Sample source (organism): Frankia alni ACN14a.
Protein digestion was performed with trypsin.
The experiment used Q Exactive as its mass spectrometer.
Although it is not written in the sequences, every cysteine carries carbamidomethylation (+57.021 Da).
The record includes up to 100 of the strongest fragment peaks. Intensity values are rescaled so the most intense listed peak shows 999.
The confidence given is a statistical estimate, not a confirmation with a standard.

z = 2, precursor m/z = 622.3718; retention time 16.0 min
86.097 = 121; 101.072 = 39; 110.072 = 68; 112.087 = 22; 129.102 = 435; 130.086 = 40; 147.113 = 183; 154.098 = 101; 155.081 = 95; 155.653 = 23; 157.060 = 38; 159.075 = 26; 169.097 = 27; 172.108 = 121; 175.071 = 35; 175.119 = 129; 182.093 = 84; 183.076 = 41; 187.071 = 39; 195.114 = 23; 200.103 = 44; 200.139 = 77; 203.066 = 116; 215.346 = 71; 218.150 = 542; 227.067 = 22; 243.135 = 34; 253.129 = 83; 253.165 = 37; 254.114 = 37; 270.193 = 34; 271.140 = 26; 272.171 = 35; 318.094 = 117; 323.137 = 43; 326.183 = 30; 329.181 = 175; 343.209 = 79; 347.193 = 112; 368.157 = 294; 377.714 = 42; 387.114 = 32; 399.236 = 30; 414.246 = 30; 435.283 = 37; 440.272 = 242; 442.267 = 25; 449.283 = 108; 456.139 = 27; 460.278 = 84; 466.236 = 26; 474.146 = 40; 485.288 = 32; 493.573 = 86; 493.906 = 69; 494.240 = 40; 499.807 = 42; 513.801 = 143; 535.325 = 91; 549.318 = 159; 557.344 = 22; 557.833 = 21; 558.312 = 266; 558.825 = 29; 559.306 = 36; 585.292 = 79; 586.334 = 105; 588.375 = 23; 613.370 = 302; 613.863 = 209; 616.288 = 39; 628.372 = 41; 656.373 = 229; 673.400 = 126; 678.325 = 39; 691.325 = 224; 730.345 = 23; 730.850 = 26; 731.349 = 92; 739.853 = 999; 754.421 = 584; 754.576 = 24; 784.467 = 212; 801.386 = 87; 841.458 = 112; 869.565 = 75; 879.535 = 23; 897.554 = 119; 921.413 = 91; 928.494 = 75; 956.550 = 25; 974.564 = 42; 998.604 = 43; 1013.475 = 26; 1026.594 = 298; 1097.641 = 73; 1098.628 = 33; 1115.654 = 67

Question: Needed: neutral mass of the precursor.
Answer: 1242.729 Da [(m/z − 1.00728) × 2].

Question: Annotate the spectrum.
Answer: 218.150 is y(2) | 129.102 is y(1)-H2O | 613.370 is prec-H2O 2+ | 1026.594 is b(9) | 440.272 is b(8)-H2O 2+ | 656.373 is b(6) | 784.467 is b(7) | 613.863 is prec-NH3 2+ | 147.113 is y(1) | 329.181 is y(3)-H2O | 549.318 is b(10) 2+ | 513.801 is b(9) 2+ | 86.097 is immonium L/I | 897.554 is b(8) | 347.193 is y(3) | 449.283 is b(8) 2+ | 460.278 is y(4) | 200.139 is y(2)-H2O | 1097.641 is b(10) | 998.604 is a(9) | 130.086 is y(1)-NH3 | 253.165 is b(2)-NH3 | 270.193 is b(2) | 399.236 is b(3) | 956.550 is y(9)-H2O | 442.267 is y(4)-H2O | 588.375 is y(5) | 879.535 is b(8)-H2O | 112.087 is immonium R-NH3

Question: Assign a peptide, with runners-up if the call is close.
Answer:
1) LRESVAKLEAK, probability 0.99

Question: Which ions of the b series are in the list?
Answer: b2, b3, b6, b7, b8, b9 and b10.

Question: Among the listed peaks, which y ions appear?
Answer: y1, y2, y3, y4 and y5.